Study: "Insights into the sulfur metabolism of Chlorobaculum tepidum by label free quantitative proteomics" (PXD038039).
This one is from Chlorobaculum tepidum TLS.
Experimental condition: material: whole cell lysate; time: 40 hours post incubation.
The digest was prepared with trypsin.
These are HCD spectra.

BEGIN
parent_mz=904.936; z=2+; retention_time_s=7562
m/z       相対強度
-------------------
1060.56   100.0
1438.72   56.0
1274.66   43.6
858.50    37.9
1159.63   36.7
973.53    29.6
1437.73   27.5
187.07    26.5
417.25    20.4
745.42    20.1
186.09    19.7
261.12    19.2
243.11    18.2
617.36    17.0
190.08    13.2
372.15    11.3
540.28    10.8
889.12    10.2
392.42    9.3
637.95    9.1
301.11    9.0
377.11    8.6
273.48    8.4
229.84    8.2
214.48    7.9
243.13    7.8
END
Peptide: ADGQYDVSDIQTVLER
Estimated probability: 0.99
Chemical formula: C76H121N21O30
Share of listed intensity explained: 69%
Bond coverage: 10 of 15
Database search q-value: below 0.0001
From protein: RNA polymerase sigma-70 factor, ECF subfamily (CT0502, Q8KF30)
Position in protein: 126-141
Measured neutral mass: 1807.857 Da
Order taken from the database: A1-D2, G3-Q4, T12-V13, L14-R16
Peak labels: y9 = 1060.56 | y11 = 1274.66 | y7 = 858.50 | y10 = 1159.63 | y8 = 973.53 | y12 = 1437.73 | b2 = 187.07 | y3 = 417.25 | y6 = 745.42 | internal GQ = 186.09 | y5 = 617.36 | b4 = 372.15 | internal DGQ = 301.11 | internal LE = 243.13